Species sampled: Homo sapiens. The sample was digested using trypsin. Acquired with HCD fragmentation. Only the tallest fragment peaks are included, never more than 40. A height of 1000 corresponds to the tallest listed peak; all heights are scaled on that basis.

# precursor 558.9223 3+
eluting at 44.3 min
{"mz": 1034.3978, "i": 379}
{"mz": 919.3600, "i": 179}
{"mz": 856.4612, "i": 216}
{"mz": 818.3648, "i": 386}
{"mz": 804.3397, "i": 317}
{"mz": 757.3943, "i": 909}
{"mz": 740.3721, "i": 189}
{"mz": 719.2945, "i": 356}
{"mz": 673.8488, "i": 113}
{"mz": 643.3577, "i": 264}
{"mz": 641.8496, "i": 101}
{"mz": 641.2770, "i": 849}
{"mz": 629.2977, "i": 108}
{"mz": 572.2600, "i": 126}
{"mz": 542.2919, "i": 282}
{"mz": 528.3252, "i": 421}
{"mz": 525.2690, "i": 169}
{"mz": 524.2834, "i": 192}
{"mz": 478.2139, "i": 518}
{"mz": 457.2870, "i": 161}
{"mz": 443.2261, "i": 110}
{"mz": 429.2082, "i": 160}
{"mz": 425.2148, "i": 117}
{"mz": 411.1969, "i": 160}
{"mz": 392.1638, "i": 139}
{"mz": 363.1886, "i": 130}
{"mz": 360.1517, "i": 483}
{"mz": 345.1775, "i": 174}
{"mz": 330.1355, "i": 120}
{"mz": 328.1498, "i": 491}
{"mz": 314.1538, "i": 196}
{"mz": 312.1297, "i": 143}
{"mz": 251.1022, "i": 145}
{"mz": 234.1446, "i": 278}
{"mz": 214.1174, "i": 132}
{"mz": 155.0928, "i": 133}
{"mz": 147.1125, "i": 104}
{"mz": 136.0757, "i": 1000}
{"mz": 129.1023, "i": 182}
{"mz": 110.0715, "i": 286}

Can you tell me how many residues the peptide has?
The peptide is 14 residues long.

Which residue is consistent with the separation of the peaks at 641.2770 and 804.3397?
The separation is 163.0627, consistent with tyrosine (Y) at residue mass 163.0633.

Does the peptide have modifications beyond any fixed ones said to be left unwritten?
No reportable modification.

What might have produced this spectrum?
VNNTLVDDYYDESK [0.99]

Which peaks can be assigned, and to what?
136.08 [Imm-Y], 641.28 [y5], 478.21 [y4], 1034.40 [y8], 804.34 [y6], 542.29 [b5], 234.14 [y2], 524.28 [b5-18], 129.10 [y1-18], 919.36 [y7], 345.18 [y3-18], 525.27 [b5-17], 411.20 [b4-18], 429.21 [b4], 214.12 [b2], 363.19 [y3], 443.23 [internal NNTL], 147.11 [y1]